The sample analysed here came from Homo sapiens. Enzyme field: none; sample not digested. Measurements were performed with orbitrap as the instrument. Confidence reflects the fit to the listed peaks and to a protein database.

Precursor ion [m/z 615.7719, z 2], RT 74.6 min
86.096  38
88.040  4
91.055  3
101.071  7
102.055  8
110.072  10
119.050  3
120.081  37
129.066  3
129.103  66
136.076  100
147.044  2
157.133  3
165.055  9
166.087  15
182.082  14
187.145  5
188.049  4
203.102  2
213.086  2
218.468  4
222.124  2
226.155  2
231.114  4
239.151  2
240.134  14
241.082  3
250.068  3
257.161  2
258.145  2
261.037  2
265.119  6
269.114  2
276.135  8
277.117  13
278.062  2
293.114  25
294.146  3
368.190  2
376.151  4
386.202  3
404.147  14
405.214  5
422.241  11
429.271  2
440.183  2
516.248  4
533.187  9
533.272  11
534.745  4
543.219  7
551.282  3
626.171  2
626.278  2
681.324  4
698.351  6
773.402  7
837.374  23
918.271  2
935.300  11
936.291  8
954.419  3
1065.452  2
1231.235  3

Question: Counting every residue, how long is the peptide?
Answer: 9 amino acid residues.

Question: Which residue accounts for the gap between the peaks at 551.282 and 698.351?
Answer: The gap comes to 147.069. The residue that fits is phenylalanine (F), residue mass 147.068.

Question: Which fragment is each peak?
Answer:
166.09	y1+ +F
294.15	y2+ +Q
422.24	y3+ +K
551.28	y4+ +E
698.35	y5+ +F
241.08	b2+ +[Gln->pyro-Glu]-QE
404.15	b3+ +Y
533.19	b4+ +E
1065.45	b8+
276.14	y2-H2O+
277.12	y2-NH3+
405.21	y3-NH3+
533.27	y4-H2O+
681.32	y5-NH3+
213.09	a2+
376.15	a3+
240.13	internal EK-H2O
257.16	internal KQ
258.15	internal EK
265.12	internal EY-CO
293.11	internal EY
386.20	internal EKQ
440.18	internal YEF
101.07	immonium Q
102.06	immonium E
120.08	immonium F
136.08	immonium Y

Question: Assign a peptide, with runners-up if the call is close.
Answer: [Gln->pyro-Glu]-QEYEFEKQF, 0.99

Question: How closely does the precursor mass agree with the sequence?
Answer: The m/z should be 615.7693 in theory, so the error is +4.2 ppm.

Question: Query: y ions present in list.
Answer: y1, y2, y3, y4 and y5.

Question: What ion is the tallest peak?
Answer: You are looking at immonium Y at m/z 136.076, which corresponds to the immonium ion of tyrosine.